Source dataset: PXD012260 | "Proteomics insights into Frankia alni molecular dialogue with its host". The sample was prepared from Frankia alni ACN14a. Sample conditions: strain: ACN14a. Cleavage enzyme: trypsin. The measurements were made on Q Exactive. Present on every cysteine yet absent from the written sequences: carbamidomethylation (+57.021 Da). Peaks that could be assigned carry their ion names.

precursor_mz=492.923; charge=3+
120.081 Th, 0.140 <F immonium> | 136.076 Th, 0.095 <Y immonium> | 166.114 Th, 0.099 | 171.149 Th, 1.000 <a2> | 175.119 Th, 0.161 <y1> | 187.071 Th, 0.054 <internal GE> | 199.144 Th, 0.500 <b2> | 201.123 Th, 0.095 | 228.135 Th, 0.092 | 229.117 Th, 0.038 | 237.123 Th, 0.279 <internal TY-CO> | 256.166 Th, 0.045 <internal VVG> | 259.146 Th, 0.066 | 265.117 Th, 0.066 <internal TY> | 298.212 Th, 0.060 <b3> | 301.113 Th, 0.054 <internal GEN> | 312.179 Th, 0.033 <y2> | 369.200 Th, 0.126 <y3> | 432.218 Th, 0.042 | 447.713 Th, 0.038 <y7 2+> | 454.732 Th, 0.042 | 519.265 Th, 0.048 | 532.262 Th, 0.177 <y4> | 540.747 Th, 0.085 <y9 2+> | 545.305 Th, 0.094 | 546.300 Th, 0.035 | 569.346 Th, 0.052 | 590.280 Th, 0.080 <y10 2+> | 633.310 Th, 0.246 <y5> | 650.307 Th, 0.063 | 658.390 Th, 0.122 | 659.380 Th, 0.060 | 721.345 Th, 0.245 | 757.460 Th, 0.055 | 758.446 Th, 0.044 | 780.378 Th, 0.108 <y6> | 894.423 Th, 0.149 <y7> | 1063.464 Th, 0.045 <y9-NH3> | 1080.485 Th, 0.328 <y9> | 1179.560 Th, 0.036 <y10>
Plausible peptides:
#1 VVVVGENFTYGHR (99%)
Modifications: none | Explained intensity: 75% | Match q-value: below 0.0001 | Protein match: Riboflavin biosynthesis protein (ribF, Q0RDS9) | Protein positions: 119-131